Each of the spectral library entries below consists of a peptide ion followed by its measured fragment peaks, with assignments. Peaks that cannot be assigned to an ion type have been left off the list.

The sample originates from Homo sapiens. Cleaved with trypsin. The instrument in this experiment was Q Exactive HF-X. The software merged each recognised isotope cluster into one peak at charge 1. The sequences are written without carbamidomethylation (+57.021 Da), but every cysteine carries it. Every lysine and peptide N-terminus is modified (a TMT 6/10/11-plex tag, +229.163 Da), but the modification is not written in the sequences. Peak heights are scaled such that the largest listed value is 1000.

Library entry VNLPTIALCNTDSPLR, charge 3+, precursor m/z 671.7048
	MZ=133.043|INT=209 <immonium C(cam)>
	MZ=158.093|INT=73 <y1-NH3>
	MZ=175.119|INT=415 <y1>
	MZ=228.135|INT=58 <y4-NH3++>
	MZ=230.171|INT=1000 <cleaved tag>
	MZ=301.244|INT=70 <a1>
	MZ=329.240|INT=142 <b1>
	MZ=385.257|INT=177 <y3>
	MZ=443.282|INT=403 <b2>
	MZ=472.289|INT=604 <y4>
	MZ=528.372|INT=229 <a3>
	MZ=556.367|INT=691 <b3>
	MZ=688.364|INT=77 <y6>
	MZ=726.473|INT=75 <a5>
	MZ=736.457|INT=445 <b5-H2O>
	MZ=754.468|INT=626 <b5>
	MZ=785.381|INT=54 <y7-NH3>
	MZ=802.407|INT=161 <y7>
	MZ=867.553|INT=125 <b6>
	MZ=938.590|INT=155 <b7>
	MZ=945.413|INT=64 <y8-NH3>
	MZ=962.438|INT=239 <y8>
	MZ=1075.522|INT=111 <y9>
	MZ=1146.560|INT=92 <y10>
Assignment confidence: 99%

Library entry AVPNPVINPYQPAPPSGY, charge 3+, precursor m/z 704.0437
	MZ=101.071|INT=37 <immonium Q>
	MZ=136.076|INT=143 <immonium Y>
	MZ=141.103|INT=39 <int PA-CO>
	MZ=157.098|INT=48 <int PS-CO>
	MZ=167.082|INT=30 <int PS-H2O>
	MZ=169.098|INT=44 <int PA>
	MZ=169.134|INT=129 <int VP-CO>
	MZ=182.082|INT=91 <y1>
	MZ=185.093|INT=102 <int PS>
	MZ=195.113|INT=53 <int PP>
	MZ=197.129|INT=38 <int VP>
	MZ=212.104|INT=100 <int PN>
	MZ=224.104|INT=28 <int PSG-H2O>
	MZ=226.119|INT=30 <int QP>
	MZ=228.135|INT=27 <int IN>
	MZ=230.171|INT=217 <cleaved tag>
	MZ=233.129|INT=128 <int PY-CO>
	MZ=239.103|INT=51 <y2>
	MZ=242.114|INT=35 <int PSG>
	MZ=261.124|INT=105 <int PY>
	MZ=282.146|INT=76 <int PPS>
	MZ=292.130|INT=38 <int YQ>
	MZ=297.157|INT=38 <int QPA>
	MZ=301.208|INT=133 <b1>
	MZ=326.136|INT=59 <y3>
	MZ=339.167|INT=42 <int PPSG>
	MZ=372.282|INT=70 <a2>
	MZ=375.168|INT=43 <int NPY>
	MZ=389.183|INT=185 <int PYQ>
	MZ=400.277|INT=491 <b2>
	MZ=423.189|INT=245 <y4>
	MZ=503.227|INT=36 <int NPYQ>
	MZ=520.242|INT=759 <y5>
	MZ=583.378|INT=50 <a4>
	MZ=611.373|INT=1000 <b4>
	MZ=708.426|INT=137 <b5>
	MZ=779.500|INT=163 <a6>
	MZ=807.495|INT=222 <b6>
	MZ=920.580|INT=96 <b7>
	MZ=1034.623|INT=85 <b8>
	MZ=1277.715|INT=52 <b10-NH3>
Assignment confidence: 99%

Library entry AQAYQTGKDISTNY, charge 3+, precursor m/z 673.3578
	MZ=101.071|INT=99 <immonium Q>
	MZ=136.076|INT=1000 <immonium Y>
	MZ=171.077|INT=69 <int ST-H2O>
	MZ=182.082|INT=99 <y1>
	MZ=189.087|INT=31 <int ST>
	MZ=201.124|INT=27 <int IS>
	MZ=216.098|INT=62 <int TN>
	MZ=230.171|INT=375 <cleaved tag>
	MZ=273.213|INT=55 <a1>
	MZ=279.098|INT=90 <y2-NH3>
	MZ=292.130|INT=25 <int YQ>
	MZ=296.125|INT=80 <y2>
	MZ=301.208|INT=128 <b1>
	MZ=401.272|INT=35 <a2>
	MZ=429.267|INT=384 <b2>
	MZ=472.309|INT=130 <a3>
	MZ=500.304|INT=810 <b3>
	MZ=530.315|INT=113 <int GKD>
	MZ=631.362|INT=140 <int TGKD>
	MZ=635.373|INT=138 <a4>
	MZ=663.367|INT=333 <b4>
	MZ=759.422|INT=48 <b10-NH3++>
	MZ=791.426|INT=107 <b5>
	MZ=1278.759|INT=44 <a8>
	MZ=1306.754|INT=87 <b8>
	MZ=1404.762|INT=116 <b9-NH3>
	MZ=1421.782|INT=930 <b9>
	MZ=1506.873|INT=58 <a10>
	MZ=1534.866|INT=90 <b10>
	MZ=1621.900|INT=58 <b11>
Assignment confidence: 99%